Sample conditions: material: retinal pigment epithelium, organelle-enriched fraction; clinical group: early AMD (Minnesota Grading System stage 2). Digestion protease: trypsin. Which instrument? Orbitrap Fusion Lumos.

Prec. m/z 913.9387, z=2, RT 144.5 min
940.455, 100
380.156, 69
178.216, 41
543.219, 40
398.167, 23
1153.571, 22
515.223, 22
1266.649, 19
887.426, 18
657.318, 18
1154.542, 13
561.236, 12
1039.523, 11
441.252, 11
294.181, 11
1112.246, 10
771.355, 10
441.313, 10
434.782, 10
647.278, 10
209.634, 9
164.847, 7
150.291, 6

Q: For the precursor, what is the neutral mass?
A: 1825.863 Da = 2 × (m/z − 1.00728).

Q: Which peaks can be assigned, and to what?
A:
- y2 +FK, 294.181
- y3 +F, 441.252
- y5 +SE, 657.318
- y7 +PW, 940.455
- y8 +V, 1039.523
- y9 +N, 1153.571
- y10 +L, 1266.649
- b5, 398.167
- b6 +Y, 561.236
- b9 +LNV, 887.426
- b5-H2O, 380.156
- b6-H2O, 543.219
- int PWSEF, 647.278

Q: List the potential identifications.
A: [Gln->pyro-Glu]-QGAGTYLNVPWSEFFK
Posterior probability: 99%

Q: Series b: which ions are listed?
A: b5, b6 and b9.